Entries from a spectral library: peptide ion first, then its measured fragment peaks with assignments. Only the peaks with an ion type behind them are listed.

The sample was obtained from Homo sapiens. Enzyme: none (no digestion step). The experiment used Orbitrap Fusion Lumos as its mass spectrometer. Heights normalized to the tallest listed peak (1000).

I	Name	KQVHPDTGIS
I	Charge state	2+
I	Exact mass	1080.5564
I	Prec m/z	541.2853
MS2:
> 106.049 68 y1
> 110.071 17 imm(H)
> 143.118 22 int. GI-CO
> 171.113 35 int. GI
> 219.133 56 y2
> 314.133 34 int. PDT
> 356.227 38 b3
> 423.217 74 b8-H2O++
> 484.239 45 int. PDTGI
> 493.287 316 b4
> 532.275 12 precursor-H2O++
> 532.777 24 precursor-NH3++
> 589.279 187 y6
> 705.366 77 b6
> 726.343 59 y7
> 825.405 48 y8
> 863.435 1000 b8
> 948.525 703 a9
> 953.476 48 y9
> 976.520 545 b9
Certainty: 99%

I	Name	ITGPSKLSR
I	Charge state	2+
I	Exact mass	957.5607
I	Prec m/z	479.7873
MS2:
> 155.081 14 int. GP
> 157.096 19 int. PS-CO
> 167.081 13 int. PS-H2O
> 175.118 14 y1
> 185.091 21 int. PS
> 187.144 94 a2
> 215.138 62 b2
> 254.149 32 b3-H2O
> 375.235 29 y3
> 414.239 17 y8-H2O++
> 503.327 19 y4
> 590.360 41 y5
> 687.413 255 y6
> 726.423 23 y7-H2O
> 727.413 15 y7-NH3
> 744.435 967 y7
> 845.481 933 y8
> 958.563 1000 precursor
Certainty: 99%

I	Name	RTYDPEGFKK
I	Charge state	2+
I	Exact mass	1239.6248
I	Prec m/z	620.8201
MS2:
> 129.102 36 y1-H2O
> 147.112 15 y1
> 275.206 11 y2
> 536.245 115 b4
> 705.392 91 y6
> 762.341 14 b6
> 819.362 25 b7
> 966.428 70 b8
> 1094.519 37 b9
> 1240.627 1000 precursor
Certainty: 99%